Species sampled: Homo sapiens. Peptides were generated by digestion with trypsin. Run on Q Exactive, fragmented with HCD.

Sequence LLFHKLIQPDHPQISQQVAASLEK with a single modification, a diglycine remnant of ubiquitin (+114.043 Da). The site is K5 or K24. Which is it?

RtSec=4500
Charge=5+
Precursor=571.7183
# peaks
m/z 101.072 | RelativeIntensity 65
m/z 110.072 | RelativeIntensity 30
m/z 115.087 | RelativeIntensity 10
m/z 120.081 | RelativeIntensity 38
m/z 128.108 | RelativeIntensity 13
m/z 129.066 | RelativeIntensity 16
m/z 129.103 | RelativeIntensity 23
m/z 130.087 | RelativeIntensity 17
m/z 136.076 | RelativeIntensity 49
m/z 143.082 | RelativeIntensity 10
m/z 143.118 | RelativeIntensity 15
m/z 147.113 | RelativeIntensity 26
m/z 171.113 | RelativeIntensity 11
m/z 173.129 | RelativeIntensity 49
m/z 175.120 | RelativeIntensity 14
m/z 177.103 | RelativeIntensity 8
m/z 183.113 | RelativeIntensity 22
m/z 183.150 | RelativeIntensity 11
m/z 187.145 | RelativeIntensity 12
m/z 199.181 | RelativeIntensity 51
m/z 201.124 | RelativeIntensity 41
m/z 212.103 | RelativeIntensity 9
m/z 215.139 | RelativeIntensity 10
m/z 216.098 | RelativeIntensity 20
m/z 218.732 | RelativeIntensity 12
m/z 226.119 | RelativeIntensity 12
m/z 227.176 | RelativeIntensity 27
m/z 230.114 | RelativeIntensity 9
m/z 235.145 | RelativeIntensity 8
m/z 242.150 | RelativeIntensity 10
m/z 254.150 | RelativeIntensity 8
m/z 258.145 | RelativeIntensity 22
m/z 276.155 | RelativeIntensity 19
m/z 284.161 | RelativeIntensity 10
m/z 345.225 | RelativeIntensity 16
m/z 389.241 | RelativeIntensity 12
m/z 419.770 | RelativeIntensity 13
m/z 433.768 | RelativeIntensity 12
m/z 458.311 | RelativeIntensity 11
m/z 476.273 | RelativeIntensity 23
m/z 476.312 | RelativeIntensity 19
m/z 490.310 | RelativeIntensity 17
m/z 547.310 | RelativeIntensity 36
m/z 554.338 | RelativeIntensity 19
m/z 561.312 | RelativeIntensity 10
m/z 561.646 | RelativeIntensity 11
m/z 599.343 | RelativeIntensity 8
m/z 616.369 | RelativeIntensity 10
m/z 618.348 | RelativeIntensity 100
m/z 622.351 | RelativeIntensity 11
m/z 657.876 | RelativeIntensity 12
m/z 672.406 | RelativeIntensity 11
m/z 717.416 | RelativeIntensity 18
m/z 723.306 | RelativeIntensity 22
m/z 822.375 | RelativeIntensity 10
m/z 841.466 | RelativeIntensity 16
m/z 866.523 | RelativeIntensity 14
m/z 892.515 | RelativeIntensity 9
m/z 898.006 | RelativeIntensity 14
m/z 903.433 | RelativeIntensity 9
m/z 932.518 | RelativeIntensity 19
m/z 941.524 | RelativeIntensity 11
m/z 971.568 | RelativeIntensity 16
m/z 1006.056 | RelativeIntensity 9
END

The position is K5, as in LLFHK[GG]LIQPDHPQISQQVAASLEK. Take y1+ at 147.113, y5+ at 547.310 and y6+ at 618.348: this evidence fits K5 and not K24.

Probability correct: 0.99
Fragment ions:
* 101.07 = immonium Q
* 110.07 = immonium H
* 115.09 = int AA-CO
* 120.08 = immonium F
* 129.10 = y1-H2O+
* 130.09 = y1-NH3+
* 143.08 = int AA
* 143.12 = int VA-CO
* 147.11 = y1+
* 171.11 = int VA
* 173.13 = int IS-CO
* 183.11 = int IS-H2O
* 199.18 = a2+
* 201.12 = int IS
* 212.10 = int AAS-H2O
* 216.10 = int SQ
* 226.12 = int QP
* 227.18 = b2+
* 230.11 = int AAS
* 242.15 = int IQ
* 258.15 = y2-H2O+
* 276.16 = y2+
* 389.24 = y3+
* 433.77 = b6++
* 476.27 = y4+
* 490.31 = b7++
* 547.31 = y5+
* 554.34 = b8++
* 561.31 = b13+++
* 561.65 = b13+++ isotope
* 618.35 = y6+
* 717.42 = y7+
* 841.47 = b13++
* 866.52 = b6+
* 898.01 = b14++
* 932.52 = b15-H2O++
* 941.52 = b15++